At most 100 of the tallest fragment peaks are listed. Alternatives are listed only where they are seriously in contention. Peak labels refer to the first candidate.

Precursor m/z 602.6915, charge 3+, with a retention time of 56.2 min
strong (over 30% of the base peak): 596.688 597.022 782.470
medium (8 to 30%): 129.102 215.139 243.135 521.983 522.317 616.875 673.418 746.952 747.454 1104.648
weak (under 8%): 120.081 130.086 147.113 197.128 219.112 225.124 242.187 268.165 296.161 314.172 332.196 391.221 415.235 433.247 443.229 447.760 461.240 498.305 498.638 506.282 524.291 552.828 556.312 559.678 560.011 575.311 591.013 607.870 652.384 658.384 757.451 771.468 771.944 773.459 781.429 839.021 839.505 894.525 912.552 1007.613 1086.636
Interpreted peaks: 147.11 [y_1]; 197.13 [y_3++]; 524.29 [y_4]; 652.38 [y_5]; 781.43 [y_6]; 391.22 [y_6++]; 447.76 [y_7++]; 1104.65 [y_9]; 552.83 [y_9++]; 616.88 [y_10++]; 673.42 [y_11++]; 746.95 [y_12++]; 498.31 [y_12+++]; 782.47 [y_13++]; 521.98 [y_13+++]; 559.68 [y_14+++]; 243.14 [b_2]; 314.17 [b_3]; 461.24 [b_4]; 912.55 [b_8]; 129.10 [y_1-H2O]; 130.09 [y_1-NH3]; 506.28 [y_4-H2O]; 1086.64 [y_9-H2O]; 607.87 [y_10-H2O++]; 773.46 [y_13-H2O++]; 225.12 [b_2-H2O]; 296.16 [b_3-H2O]; 443.23 [b_4-H2O]; 556.31 [b_5-H2O]; 771.94 [b_13-H2O++]; 215.14 [a_2]; 433.25 [a_4]; 596.69 [precursor-H2O+++]; 597.02 [precursor-NH3+++]; 219.11 [int(AF)]; 242.19 [int(LK)]; 332.20 [int(LAF)]; 120.08 [F immonium]; 498.64 [y_12+++ isotope]; 522.32 [y_13+++ isotope]; 560.01 [y_14+++ isotope]; 747.45 [y_12++ isotope]
Putative peptide: ELAFLKPILEKMFVK, probability 99%
Modified residues: none

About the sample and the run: The sample: run type: standard. Acquired with HCD fragmentation. Material: synthetic peptides.